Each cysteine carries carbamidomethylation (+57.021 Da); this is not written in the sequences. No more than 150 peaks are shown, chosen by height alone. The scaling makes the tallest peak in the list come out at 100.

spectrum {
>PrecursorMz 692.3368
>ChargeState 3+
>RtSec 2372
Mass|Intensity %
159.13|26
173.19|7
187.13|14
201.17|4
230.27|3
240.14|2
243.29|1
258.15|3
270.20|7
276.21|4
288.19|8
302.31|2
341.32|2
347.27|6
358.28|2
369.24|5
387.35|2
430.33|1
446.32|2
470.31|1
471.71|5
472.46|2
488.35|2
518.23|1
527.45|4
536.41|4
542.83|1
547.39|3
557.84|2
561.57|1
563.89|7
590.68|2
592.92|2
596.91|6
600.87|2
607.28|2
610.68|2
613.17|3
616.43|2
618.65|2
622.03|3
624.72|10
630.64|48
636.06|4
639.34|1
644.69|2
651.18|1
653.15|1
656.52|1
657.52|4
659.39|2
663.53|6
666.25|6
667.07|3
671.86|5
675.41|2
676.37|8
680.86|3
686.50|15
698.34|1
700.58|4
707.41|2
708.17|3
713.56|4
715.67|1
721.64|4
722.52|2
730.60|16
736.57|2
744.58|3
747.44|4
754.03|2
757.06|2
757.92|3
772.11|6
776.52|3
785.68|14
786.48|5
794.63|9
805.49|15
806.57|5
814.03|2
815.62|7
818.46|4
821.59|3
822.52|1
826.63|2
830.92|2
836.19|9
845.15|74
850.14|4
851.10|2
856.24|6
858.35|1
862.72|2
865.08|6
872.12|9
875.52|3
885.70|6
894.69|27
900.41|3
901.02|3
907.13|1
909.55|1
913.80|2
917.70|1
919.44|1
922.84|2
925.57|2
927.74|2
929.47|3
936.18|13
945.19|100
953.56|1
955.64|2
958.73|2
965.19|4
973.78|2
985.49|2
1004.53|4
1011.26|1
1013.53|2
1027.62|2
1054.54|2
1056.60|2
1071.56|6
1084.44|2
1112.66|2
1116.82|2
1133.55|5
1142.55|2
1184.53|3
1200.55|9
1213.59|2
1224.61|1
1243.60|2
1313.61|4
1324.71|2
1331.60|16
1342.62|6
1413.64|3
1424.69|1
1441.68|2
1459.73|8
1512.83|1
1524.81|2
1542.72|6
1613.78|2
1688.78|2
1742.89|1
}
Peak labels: [(276.21, "y2+"), (347.27, "y3+"), (446.32, "y4+"), (547.39, "y5+"), (676.37, "y6+"), (805.49, "y7+"), (471.71, "y8++"), (1071.56, "y9+"), (536.41, "y9++"), (1200.55, "y10+"), (1331.60, "y11+"), (666.25, "y11++"), (1459.73, "y12+"), (730.60, "y12++"), (794.63, "y13++"), (845.15, "y14++"), (894.69, "y15++"), (945.19, "y16++"), (630.64, "y16+++"), (187.13, "b2+"), (288.19, "b3+"), (744.58, "b7+"), (875.52, "b8+"), (1004.53, "b9+"), (1133.55, "b10+"), (636.06, "b11++"), (700.58, "b12++"), (815.62, "b14++"), (865.08, "b15++"), (900.41, "b16++"), (965.19, "b17++"), (258.15, "y2-H2O+"), (1313.61, "y11-H2O+"), (1441.68, "y12-H2O+"), (785.68, "y13-H2O++"), (836.19, "y14-H2O++"), (936.18, "y16-H2O++"), (270.20, "b3-H2O+"), (369.24, "b4-H2O+"), (159.13, "a2+"), (624.72, "y16-NH3+++ or y16-H2O+++"), (686.50, "p-H2O+++"), (806.57, "y7+ M+1")]
Interpretation: SVTVTQKMEEHEETVAEK, almost certain, 99%
Modified residues: none | Molecular formula: C86H143N23O34S | Share of listed intensity explained: 67% | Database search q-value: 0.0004 | Species: Pogona vitticeps

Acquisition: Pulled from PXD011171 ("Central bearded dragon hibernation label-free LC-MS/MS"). Source species: Pogona vitticeps. Proteins were cut into peptides with trypsin. Note that the instrument was Orbitrap Fusion Lumos. The fragment scans are low resolution (about ±0.5 m/z).